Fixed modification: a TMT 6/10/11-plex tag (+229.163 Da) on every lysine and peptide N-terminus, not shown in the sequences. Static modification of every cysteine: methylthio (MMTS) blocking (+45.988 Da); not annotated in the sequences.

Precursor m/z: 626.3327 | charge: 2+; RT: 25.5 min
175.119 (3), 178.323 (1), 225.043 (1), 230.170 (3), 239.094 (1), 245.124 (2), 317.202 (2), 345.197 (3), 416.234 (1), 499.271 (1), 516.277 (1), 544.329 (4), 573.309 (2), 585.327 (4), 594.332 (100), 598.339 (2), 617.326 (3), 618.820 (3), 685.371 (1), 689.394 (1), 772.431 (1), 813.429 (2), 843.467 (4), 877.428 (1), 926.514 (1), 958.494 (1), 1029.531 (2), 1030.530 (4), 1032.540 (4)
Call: DAM[Oxidation]VSQLSR (prob. 90%)
PTMs: oxidation on M3; Formula: C48[13C]4H91N14[15N]O18S; Calculated mass: 1250.6492 Da; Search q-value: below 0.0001; Protein: Myosin-4 (Myh4, Q5SX39); Location: 1299-1307; Residues the ladder does not order: V4-Q6, L7-S8
Fragment assignments:
m/z 175.119: y1
m/z 230.170: intact tag
m/z 245.124: y2-NH3
m/z 317.202: a1
m/z 345.197: b1
m/z 416.234: b2
m/z 499.271: b3-CH4SO
m/z 594.332: prec-CH4SO++
m/z 598.339: b4-CH4SO
m/z 617.326: prec-H2O++
m/z 685.371: b5-CH4SO
m/z 689.394: y6
m/z 772.431: y7-CH4SO
m/z 813.429: b6-CH4SO
m/z 843.467: y8-CH4SO
m/z 877.428: b6
m/z 926.514: b7-CH4SO

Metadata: Material from Mus musculus was analysed. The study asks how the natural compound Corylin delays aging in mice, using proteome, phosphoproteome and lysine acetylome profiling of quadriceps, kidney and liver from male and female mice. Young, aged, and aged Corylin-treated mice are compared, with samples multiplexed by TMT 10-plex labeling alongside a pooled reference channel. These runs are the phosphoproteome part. The sample: strain: C57BL/6J; material: quadriceps muscle; extract: TiO2 phosphopeptide enrichment (acetyl-lysine flow-through); sex: female; mixed groups: young, aged, aged + Corylin, pooled reference. Digestion of the proteins employed trypsin. MS used: Orbitrap Fusion Lumos.